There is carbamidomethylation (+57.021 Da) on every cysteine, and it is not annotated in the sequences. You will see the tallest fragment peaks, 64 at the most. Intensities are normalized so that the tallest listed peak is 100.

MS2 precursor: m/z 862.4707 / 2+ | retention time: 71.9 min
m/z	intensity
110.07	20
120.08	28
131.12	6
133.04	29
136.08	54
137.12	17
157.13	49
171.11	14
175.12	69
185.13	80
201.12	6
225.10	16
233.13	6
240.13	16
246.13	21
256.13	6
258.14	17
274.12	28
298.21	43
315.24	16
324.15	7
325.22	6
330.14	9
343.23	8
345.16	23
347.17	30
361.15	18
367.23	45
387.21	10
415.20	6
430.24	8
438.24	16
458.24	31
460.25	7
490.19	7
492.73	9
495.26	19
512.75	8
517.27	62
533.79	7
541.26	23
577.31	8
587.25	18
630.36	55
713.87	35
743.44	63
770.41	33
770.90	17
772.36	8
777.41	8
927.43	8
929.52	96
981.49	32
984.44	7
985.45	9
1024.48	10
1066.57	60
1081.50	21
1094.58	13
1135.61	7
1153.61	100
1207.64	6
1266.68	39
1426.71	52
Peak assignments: 175.12 y1 +R | 347.17 y3 +GD | 460.25 y4 +I | 517.27 y5 +G | 630.36 y6 +L | 743.44 y7 +I | 929.52 y8 +W | 1066.57 y9 +H | 533.79 y9++ | 1153.61 y10 +S | 577.31 y10++ | 1266.68 y11 +I | 1426.71 y12 +C | 713.87 y12++ | 770.41 y13++ +I | 185.13 b2 +AL | 298.21 b3 +I | 458.24 b4 +C | 981.49 b8 | 1094.58 b9 +I | 330.14 y3-NH3 | 1135.61 y10-H2O | 777.41 b7-H2O | 157.13 a2 | 171.11 internal LG | 201.12 internal IS | 225.10 internal SH | 246.13 internal IC-CO | 274.12 internal IC | 324.15 internal HW | 361.15 internal CIS | 387.21 internal LIC | 110.07 immonium H | 133.04 immonium C(cam)
Top candidate: ALICISHWILGIGDR
ID confidence: very high, 99%
Alternatives: none in contention
Molecular formula: C78H126N22O20S
Theoretical neutral mass: 1722.9239 Da
Precursor mass error: +1.7 ppm
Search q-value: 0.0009
Taxon: Homo sapiens
Measured neutral mass: 1722.927 Da
Cleavage: one end was not made by the enzyme

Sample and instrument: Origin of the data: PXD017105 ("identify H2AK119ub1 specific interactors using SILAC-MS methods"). The sample derives from Homo sapiens. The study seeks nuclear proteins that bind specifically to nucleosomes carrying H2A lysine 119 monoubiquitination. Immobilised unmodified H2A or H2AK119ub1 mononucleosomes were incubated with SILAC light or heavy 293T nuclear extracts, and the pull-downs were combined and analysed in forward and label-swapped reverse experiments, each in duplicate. Recorded for this sample: strain: HEK293T; material: nuclear extract pull-down; extract: mononucleosome pull-down, in-gel digest; bait: H2AK119ub1 mononucleosome and unmodified H2A mononucleosome mixed. The protease here was trypsin. Instrument = Q Exactive; fragmentation = HCD.